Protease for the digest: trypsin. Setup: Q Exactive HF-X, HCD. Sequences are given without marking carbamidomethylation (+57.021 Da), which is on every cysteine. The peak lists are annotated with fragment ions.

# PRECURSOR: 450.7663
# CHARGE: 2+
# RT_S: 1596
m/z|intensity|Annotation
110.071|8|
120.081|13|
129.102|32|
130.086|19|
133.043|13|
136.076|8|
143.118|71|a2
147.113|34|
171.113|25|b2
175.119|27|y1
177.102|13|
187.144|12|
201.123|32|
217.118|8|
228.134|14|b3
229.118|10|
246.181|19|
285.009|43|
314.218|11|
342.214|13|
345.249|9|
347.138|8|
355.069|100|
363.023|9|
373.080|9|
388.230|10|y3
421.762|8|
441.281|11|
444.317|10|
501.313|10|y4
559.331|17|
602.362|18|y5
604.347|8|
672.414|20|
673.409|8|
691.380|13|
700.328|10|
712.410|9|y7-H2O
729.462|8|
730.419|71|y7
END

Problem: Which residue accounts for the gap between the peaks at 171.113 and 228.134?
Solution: Delta = 57.021; match: glycine (G) (residue mass 57.021).

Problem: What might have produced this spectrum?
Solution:
#1 AVGATIVNR | confident, 99%

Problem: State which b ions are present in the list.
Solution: b2 and b3.

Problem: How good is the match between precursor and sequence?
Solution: From the calculated m/z, 450.7667, an error of -0.9 ppm follows.

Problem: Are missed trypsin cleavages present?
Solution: No.